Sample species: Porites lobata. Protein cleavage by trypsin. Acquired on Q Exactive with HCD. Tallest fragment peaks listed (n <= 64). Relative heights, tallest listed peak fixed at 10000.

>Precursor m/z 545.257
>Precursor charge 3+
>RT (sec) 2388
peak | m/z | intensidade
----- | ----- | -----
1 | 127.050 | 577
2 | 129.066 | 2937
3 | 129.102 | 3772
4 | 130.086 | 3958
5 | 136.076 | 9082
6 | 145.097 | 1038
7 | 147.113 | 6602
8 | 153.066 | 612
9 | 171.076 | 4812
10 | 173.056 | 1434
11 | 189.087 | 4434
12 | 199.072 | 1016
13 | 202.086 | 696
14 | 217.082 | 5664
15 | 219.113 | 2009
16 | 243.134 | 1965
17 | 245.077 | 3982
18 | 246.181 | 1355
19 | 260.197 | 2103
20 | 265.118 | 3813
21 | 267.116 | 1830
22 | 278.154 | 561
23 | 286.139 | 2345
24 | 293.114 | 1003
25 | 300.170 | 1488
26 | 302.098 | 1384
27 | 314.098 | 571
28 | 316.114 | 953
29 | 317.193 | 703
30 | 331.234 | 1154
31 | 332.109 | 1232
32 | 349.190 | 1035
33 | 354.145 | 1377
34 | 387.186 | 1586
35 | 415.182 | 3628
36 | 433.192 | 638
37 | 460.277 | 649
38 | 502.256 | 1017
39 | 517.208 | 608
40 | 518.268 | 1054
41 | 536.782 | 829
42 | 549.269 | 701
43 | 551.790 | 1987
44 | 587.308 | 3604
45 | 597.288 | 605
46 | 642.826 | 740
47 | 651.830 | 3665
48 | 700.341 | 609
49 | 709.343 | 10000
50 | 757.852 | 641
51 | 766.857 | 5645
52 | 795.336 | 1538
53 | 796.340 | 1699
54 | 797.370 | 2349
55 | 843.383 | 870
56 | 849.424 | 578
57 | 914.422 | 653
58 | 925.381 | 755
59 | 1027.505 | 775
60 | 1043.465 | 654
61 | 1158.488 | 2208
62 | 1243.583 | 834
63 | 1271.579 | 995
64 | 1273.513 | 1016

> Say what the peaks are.
m/z 147.113: y1
m/z 260.197: y2
m/z 331.234: y3
m/z 460.277: y4
m/z 502.256: y8^2
m/z 551.790: y9^2
m/z 587.308: y10^2
m/z 651.830: y11^2
m/z 709.343: y12^2
m/z 766.857: y13^2
m/z 217.082: b2
m/z 332.109: b3
m/z 129.102: y1-H2O
m/z 130.086: y1-NH3
m/z 642.826: y11-H2O^2
m/z 757.852: y13-H2O^2
m/z 199.072: b2-H2O
m/z 314.098: b3-H2O
m/z 189.087: a2
m/z 245.077: DE internal
m/z 316.114: DEA internal
m/z 415.182: DEAV internal

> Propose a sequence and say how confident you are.
1. TDDEAVEREEEAIK, 99%